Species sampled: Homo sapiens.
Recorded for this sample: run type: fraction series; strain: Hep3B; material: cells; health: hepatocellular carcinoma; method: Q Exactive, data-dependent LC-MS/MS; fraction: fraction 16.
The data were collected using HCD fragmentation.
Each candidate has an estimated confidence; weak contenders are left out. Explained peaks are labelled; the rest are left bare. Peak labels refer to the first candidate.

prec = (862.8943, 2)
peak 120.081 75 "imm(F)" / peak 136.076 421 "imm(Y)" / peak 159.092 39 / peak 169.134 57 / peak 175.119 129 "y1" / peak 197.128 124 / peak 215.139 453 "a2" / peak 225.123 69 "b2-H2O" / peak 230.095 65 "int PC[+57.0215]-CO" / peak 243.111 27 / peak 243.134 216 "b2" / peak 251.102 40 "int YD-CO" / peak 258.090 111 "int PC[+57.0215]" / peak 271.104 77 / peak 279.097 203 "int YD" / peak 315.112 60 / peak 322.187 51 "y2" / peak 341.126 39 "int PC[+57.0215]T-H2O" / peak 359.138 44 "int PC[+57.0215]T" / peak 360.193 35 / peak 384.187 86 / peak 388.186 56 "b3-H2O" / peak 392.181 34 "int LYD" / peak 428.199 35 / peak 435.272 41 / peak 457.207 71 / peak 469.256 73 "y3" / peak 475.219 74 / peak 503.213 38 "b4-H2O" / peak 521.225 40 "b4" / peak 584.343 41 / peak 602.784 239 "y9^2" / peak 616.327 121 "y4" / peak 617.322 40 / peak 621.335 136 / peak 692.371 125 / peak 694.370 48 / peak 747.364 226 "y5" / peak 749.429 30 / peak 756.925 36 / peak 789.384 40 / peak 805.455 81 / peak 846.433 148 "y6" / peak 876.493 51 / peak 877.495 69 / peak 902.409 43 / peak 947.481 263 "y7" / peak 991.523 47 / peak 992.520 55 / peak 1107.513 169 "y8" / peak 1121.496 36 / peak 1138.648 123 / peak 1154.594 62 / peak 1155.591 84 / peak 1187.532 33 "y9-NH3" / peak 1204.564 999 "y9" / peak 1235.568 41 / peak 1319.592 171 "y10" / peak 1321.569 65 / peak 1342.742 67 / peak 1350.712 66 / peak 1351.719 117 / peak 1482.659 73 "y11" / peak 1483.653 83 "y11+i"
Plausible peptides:
1. ELYDPC[+57.0215]TVMFFFR	99%
Chemical formula: C81H113N17O21S2; Calculated mass: 1723.7738 Da; Precursor error: +0.1 ppm; Explained intensity: 68%; Cleavages seen: 11 of 12; Organism: Homo sapiens; Neutral mass: 1723.774 Da; Order not shown by the fragments: E1-L2